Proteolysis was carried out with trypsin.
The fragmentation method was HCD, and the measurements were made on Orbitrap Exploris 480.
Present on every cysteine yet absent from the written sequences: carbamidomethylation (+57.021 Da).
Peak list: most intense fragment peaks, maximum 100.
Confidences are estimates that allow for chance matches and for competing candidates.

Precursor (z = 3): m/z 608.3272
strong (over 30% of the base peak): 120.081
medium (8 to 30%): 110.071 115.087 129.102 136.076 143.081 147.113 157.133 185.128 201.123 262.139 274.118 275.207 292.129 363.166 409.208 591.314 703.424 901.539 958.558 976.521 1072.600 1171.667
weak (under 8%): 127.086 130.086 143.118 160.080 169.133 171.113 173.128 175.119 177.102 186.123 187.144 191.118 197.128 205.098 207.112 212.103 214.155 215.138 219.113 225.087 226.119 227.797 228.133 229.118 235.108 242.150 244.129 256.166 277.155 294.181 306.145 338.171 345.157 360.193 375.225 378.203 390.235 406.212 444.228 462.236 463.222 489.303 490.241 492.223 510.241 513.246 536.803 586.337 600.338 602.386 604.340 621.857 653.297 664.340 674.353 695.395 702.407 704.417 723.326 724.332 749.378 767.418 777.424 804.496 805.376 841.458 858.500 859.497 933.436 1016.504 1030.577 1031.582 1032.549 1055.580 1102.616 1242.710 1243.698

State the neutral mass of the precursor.
Subtract 1.00728 from the m/z and multiply the result by 3: 1821.960 Da.

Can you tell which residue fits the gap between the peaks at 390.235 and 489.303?
The peaks are 99.068 apart, matching valine (V) with residue mass 99.068.

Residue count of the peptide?
18 residues.

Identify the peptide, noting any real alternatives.
AAFGSFAVNGPTTLVDKK
P(correct): 99%
Competing matches: none

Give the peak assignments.
* 147.11 = y1
* 275.21 = y2
* 390.24 = y3
* 489.30 = y4
* 602.39 = y5
* 901.54 = y8
* 958.56 = y9
* 1072.60 = y10
* 536.80 = y10^2
* 1171.67 = y11
* 586.34 = y11^2
* 1242.71 = y12
* 621.86 = y12^2
* 695.40 = y13^2
* 767.42 = y15^2
* 143.08 = b2
* 129.10 = y1-H2O
* 130.09 = y1-NH3
* 1055.58 = y10-NH3
* 115.09 = a2
* 143.12 = int. AV-CO
* 171.11 = int. AV
* 177.10 = int. FG-CO
* 187.14 = int. TL-CO
* 191.12 = int. AF-CO
* 197.13 = int. TL-H2O
* 205.10 = int. FG
* 207.11 = int. SF-CO
* 215.14 = int. TL
* 219.11 = int. AF
* 235.11 = int. SF
* 244.13 = int. DK
* 274.12 = int. FGS-H2O
* 292.13 = int. FGS
* 306.15 = int. SFA
* 363.17 = int. AFGS
* 120.08 = immonium F
Likely interfering peptide: IAATGVVLDLDK (2+), giving b2 185.13, b3 256.17, y2 262.14, y3 375.23, y6 702.41, y10 1030.58